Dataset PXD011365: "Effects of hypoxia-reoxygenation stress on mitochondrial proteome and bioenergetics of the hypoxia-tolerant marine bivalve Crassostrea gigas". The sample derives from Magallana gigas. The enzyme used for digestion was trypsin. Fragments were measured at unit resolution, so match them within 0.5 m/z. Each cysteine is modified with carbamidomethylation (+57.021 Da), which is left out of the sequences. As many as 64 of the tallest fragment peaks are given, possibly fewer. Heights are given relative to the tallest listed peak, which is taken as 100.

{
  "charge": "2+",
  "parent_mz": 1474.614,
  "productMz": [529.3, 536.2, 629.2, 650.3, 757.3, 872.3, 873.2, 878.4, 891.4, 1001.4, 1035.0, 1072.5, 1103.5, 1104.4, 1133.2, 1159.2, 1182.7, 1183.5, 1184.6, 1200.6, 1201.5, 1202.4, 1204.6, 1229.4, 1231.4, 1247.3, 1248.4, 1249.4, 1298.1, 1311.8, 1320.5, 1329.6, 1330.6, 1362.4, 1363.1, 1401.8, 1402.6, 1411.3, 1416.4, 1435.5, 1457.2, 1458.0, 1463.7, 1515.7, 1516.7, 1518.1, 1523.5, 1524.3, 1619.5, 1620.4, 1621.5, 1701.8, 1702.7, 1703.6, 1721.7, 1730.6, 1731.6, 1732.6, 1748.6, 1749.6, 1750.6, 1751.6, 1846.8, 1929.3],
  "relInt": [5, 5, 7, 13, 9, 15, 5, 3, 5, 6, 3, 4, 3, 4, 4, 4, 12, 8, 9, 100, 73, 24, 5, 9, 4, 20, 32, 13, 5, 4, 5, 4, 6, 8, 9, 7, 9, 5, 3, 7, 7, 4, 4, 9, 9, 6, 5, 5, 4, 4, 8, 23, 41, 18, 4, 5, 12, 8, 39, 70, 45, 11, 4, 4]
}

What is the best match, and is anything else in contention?
KPDDWDDEMDGEWEPPQIDNPEYK
Confidence: 99%
Alternative assignments: nothing close

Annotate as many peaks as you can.
536.2 -> y4; 650.3 -> y5 +N; 878.4 -> y7 +ID; 1103.5 -> y9 +PQ; 1200.6 -> y10 +P; 1329.6 -> y11 +E; 1515.7 -> y12 +W; 1701.8 -> y14 +GE; 757.3 -> b6; 872.3 -> b7 +D; 1001.4 -> b8 +E; 1619.5 -> b13; 1748.6 -> b14 +E; 1229.4 -> b10-H2O; 1416.4 -> b12-NH3; 1730.6 -> b14-H2O; 1731.6 -> b14-NH3; 1104.4 -> a9; 1247.3 -> b10 or y20++; 873.2 -> b7 iso1; 1201.5 -> y10 iso1; 1516.7 -> y12 iso1; 1620.4 -> b13 iso1; 1732.6 -> b14-NH3 iso1

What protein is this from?
Calreticulin (CGI_10015917, K1Q4S7), residues 348 to 371 (other genes whose proteins hold it: 5).

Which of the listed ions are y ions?
y4, y5, y7, y9, y10, y11, y12 and y14.

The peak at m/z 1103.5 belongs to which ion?
You are looking at y9 at m/z 1103.5, which corresponds to the last 9 residues (PQIDNPEYK), charge 1+.